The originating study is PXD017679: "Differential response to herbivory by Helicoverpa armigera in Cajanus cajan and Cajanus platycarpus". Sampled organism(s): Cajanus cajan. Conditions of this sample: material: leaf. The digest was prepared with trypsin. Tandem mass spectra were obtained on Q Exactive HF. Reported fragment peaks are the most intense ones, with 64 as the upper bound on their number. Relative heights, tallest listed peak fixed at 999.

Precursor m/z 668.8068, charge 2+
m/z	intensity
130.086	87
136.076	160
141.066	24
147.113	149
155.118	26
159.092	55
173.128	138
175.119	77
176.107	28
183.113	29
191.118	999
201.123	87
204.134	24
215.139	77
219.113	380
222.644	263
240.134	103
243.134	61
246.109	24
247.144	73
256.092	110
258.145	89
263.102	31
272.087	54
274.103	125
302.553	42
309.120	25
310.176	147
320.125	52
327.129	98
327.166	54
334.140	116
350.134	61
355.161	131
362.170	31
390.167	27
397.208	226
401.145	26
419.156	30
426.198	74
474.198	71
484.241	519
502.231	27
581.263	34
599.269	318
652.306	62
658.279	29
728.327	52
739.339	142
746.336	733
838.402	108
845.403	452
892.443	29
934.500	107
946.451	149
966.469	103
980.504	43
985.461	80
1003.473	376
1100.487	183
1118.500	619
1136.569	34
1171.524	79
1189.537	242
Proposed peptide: FADGTVFDSSYK 0.99
Calculated monoisotopic mass: 1335.5983 Da
Matched intensity: 78%
Cleavages seen: 11 of 11
Neutral mass: 1335.599 Da
Order not shown by the fragments: none
Matched peaks: 130.086 [y1-17], 136.076 [imm. Y], 147.113 [y1], 173.128 [internal-TV-28], 183.113 [internal-TV-18], 191.118 [a2], 201.123 [internal-TV], 219.113 [b2], 240.134 [internal-GTV-18], 247.144 [internal-VF], 256.092 [internal-DGT-18], 258.145 [internal-GTV], 263.102 [internal-FD], 274.103 [internal-DGT], 310.176 [y2], 334.140 [b3], 350.134 [internal-FDS], 362.170 [internal-VFD], 397.208 [y3], 474.198 [b5-18], 484.241 [y4], 599.269 [y5], 728.327 [y6-18], 746.336 [y6], 845.403 [y7], 946.451 [y8], 985.461 [y9-18], 1003.473 [y9], 1100.487 [y10-18], 1118.500 [y10], 1171.524 [y11-18], 1189.537 [y11]